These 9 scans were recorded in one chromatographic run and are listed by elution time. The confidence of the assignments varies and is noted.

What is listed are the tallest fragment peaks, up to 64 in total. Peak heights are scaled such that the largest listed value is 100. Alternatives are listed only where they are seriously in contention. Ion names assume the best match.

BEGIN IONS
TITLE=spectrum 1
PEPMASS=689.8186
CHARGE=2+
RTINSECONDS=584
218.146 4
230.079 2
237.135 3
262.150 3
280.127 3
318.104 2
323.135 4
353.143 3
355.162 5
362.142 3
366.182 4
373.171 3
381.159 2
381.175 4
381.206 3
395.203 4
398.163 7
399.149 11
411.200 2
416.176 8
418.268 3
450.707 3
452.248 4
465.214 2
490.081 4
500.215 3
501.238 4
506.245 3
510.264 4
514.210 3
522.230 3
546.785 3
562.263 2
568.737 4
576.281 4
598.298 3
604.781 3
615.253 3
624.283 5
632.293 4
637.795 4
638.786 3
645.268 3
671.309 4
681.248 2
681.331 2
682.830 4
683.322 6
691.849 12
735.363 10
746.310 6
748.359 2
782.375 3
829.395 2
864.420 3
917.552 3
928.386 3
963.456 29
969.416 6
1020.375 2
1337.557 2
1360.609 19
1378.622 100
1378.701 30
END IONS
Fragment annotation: nothing assigned
ID: none found

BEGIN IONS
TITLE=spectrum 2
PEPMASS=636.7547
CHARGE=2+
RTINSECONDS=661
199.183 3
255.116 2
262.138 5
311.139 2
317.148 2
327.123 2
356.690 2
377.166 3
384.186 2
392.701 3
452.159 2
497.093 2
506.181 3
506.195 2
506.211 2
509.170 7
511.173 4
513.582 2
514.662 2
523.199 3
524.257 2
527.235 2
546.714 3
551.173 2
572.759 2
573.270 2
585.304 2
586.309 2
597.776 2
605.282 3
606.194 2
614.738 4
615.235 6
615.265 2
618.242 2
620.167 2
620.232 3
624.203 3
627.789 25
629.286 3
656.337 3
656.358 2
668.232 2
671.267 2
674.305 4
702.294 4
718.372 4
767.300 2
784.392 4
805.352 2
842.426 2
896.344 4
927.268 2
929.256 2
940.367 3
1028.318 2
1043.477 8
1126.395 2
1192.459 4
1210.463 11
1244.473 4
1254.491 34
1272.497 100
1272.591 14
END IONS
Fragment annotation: nothing assigned
ID: no peptide assigned

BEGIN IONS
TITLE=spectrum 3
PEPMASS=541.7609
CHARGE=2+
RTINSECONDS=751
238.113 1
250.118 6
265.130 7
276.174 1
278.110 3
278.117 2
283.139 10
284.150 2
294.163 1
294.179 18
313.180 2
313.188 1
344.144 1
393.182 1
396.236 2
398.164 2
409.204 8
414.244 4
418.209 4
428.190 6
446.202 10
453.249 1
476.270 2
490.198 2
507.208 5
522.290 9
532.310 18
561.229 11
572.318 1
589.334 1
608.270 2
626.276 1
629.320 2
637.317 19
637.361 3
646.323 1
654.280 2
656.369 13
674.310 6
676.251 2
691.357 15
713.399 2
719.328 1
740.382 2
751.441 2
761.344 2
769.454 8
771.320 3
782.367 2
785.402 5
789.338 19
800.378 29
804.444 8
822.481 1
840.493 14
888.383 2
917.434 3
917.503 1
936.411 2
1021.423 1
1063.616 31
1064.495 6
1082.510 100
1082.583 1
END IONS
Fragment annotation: nothing assigned
ID: none found

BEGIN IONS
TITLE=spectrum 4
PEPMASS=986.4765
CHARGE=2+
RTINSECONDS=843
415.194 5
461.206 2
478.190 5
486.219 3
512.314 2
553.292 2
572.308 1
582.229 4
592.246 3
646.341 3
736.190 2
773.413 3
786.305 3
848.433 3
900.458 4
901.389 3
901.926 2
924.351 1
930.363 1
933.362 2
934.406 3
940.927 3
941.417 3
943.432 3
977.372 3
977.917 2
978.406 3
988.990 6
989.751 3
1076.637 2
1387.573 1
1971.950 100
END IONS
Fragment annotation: nothing assigned
ID: unassigned

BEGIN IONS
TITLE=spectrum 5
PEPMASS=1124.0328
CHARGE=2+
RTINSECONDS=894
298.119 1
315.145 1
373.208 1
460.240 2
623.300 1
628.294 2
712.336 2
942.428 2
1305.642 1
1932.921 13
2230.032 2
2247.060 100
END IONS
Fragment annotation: nothing assigned
ID: unidentified

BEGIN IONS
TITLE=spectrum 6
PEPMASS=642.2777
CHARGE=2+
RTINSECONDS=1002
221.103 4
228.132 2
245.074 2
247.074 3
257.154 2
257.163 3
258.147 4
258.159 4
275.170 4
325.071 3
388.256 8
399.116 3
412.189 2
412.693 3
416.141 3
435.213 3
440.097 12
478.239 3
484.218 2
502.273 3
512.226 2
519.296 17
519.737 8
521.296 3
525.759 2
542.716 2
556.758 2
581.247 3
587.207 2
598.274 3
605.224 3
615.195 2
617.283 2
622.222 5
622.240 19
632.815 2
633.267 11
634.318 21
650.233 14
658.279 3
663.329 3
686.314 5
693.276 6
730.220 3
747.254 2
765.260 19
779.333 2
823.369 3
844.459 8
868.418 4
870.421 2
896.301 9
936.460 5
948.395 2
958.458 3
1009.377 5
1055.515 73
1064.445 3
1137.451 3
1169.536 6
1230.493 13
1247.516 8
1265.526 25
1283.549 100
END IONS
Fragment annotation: nothing assigned
ID: unassigned

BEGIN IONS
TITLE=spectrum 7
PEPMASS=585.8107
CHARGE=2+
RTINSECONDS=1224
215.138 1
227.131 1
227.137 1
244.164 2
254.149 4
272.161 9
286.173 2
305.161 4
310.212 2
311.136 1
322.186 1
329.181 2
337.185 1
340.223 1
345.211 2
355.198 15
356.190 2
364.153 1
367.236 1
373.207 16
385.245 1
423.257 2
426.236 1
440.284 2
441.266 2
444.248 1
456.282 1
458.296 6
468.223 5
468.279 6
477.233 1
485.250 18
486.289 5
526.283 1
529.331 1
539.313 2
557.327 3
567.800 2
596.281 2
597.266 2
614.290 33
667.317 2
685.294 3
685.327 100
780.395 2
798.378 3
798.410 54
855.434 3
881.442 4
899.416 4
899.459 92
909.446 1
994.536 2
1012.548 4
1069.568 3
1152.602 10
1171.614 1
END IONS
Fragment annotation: nothing assigned
ID: unassigned

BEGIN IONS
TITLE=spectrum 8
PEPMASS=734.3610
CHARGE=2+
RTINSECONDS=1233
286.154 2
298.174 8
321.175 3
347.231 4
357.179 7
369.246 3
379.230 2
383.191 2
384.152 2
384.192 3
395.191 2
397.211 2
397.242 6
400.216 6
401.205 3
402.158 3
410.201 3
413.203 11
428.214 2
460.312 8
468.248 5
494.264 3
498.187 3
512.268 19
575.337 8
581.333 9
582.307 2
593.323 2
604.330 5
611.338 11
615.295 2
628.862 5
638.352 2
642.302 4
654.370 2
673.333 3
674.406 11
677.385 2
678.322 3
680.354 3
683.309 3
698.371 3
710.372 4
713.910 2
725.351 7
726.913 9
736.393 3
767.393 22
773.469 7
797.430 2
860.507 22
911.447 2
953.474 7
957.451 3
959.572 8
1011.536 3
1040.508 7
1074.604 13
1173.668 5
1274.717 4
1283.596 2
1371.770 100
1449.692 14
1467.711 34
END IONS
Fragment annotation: nothing assigned
ID: no reliable match

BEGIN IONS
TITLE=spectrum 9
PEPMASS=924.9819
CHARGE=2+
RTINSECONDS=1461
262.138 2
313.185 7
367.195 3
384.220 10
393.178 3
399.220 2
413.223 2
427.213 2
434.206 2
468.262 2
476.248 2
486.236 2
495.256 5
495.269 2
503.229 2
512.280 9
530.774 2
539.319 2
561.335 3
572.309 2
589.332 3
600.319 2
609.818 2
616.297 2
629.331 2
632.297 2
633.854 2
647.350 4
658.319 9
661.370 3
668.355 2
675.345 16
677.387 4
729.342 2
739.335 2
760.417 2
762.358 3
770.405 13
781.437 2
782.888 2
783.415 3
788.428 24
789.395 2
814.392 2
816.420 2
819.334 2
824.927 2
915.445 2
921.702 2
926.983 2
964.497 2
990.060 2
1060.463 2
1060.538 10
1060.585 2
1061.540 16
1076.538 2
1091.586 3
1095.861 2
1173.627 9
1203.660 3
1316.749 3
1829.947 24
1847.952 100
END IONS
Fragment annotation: nothing assigned
ID: unidentified
Some peaks fit a peptide that may have been co-isolated: QALAQYLPSLEQIMDK, charge 2, m/z 924.48; its peaks: y2 262.138, b3 313.185, y3 393.178, b5 512.280, b6 675.345, b7 788.428, y9 1060.538

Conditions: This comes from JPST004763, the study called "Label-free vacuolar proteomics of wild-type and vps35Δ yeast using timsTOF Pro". The origin of the sample is Saccharomyces cerevisiae. Vacuoles were isolated from wild-type and vps35 deletion Saccharomyces cerevisiae grown to stationary phase and analysed by label-free proteomics. The aim was to identify retromer cargoes that accumulate in vacuoles when the retromer subunit Vps35 is missing. Sample conditions: strain: BY4741; material: isolated vacuoles; genotype: vps35 deletion; time: stationary phase. Protease for the digest: trypsin. Analysis was carried out on timsTOF Pro.